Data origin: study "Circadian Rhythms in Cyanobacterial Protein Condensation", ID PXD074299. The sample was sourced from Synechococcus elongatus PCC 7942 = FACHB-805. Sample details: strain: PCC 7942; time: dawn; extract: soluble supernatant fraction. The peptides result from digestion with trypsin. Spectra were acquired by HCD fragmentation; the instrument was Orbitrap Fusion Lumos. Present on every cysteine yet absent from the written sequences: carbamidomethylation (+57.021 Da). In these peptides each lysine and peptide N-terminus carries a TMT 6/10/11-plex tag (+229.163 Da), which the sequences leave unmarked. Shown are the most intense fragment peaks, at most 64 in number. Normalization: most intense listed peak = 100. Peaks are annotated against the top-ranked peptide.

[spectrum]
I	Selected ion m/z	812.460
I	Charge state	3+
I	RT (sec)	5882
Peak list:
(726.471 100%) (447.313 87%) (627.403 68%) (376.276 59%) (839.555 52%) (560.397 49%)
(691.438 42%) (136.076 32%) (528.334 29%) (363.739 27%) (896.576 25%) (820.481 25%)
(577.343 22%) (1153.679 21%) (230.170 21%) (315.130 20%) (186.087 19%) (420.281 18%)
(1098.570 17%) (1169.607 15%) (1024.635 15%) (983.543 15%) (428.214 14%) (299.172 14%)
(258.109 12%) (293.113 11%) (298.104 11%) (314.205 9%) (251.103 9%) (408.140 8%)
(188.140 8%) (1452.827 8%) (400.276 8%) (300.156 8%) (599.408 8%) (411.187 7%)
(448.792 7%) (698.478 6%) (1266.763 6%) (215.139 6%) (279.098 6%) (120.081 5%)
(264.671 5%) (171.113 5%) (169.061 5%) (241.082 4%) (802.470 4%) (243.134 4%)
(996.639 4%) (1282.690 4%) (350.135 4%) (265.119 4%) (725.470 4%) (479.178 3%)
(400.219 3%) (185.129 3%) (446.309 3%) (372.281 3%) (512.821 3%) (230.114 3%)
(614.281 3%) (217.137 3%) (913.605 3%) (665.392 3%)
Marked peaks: [(136.08, "imm(Y)"), (171.11, "int(LG)"), (185.13, "int(LA)"), (186.09, "int(GQ)"), (215.14, "int(EL-CO)"), (230.11, "int(QE-CO)"), (230.17, "cleaved tag"), (243.13, "int(EL)"), (251.10, "int(DY-CO)"), (258.11, "int(QE)"), (265.12, "int(YE-CO)"), (279.10, "int(DY)"), (293.11, "int(YE)"), (299.17, "int(LGQ)"), (300.16, "int(LAD)"), (315.13, "int(GQE)"), (350.14, "int(ADY)"), (372.28, "a2"), (376.28, "y1"), (400.28, "b2"), (408.14, "int(DYE)"), (428.21, "int(LGQE)"), (447.31, "y2"), (479.18, "int(ADYE)"), (528.33, "b3"), (560.40, "y3"), (599.41, "a4"), (627.40, "b4"), (691.44, "y4"), (698.48, "a5"), (726.47, "b5"), (802.47, "y5-H2O"), (820.48, "y5"), (839.56, "b6"), (896.58, "b7"), (983.54, "y6"), (996.64, "a8"), (1024.64, "b8"), (1098.57, "y7"), (1153.68, "b9"), (1169.61, "y8"), (1266.76, "b10"), (1282.69, "y9"), (1452.83, "b12")]
Candidates, best first:
#1 GIQVVLGQELADYEMLAK	confident, 99%
Formula: C104[13C]8H185N23[15N]2O32S; Matched intensity: 85%; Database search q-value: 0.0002; Neutral mass: 2434.358 Da; Order not shown by the fragments: G1-I2